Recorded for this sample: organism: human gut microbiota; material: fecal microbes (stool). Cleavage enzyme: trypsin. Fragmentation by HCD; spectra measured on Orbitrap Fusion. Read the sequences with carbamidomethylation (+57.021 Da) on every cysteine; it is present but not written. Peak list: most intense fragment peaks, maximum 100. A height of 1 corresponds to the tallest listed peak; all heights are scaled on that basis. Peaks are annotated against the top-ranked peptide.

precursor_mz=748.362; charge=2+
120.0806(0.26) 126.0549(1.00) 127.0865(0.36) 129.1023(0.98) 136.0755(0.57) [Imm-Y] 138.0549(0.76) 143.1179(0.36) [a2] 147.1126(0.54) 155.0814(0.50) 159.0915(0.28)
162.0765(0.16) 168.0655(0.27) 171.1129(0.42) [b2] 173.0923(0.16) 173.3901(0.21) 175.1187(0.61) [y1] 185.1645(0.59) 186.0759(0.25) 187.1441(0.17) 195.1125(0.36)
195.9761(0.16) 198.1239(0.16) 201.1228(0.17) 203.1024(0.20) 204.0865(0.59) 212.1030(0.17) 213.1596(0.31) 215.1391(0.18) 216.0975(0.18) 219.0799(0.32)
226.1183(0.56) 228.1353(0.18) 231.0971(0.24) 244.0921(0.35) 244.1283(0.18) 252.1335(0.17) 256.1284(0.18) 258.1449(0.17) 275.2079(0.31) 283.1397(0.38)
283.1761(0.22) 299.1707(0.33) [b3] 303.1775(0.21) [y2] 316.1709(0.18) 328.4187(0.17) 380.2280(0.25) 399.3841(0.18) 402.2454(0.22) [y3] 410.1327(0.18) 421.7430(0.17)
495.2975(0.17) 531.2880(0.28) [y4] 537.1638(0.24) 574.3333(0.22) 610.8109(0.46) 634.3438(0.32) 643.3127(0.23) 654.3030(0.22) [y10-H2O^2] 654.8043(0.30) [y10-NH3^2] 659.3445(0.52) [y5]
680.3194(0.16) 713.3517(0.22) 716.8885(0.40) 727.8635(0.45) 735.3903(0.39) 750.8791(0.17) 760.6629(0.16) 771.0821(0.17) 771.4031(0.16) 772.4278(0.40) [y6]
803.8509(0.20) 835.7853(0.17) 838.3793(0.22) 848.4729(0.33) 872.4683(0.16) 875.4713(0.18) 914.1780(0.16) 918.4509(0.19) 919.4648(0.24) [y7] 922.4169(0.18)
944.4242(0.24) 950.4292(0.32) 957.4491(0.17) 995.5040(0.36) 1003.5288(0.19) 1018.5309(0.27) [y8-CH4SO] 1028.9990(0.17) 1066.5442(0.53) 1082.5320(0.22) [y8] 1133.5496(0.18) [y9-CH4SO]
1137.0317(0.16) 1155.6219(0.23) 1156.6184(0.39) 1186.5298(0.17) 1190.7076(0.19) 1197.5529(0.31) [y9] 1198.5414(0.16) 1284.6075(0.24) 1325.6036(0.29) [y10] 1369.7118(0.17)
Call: AVQDYM[Oxidation]IQEVQR
Posterior probability: 0.99
Mods: oxidation on M6
Theoretical neutral mass: 1494.7137 Da
Cleavages seen: 10 of 11
Measured neutral mass: 1494.709 Da
Residues whose order the peaks leave open: A1-V2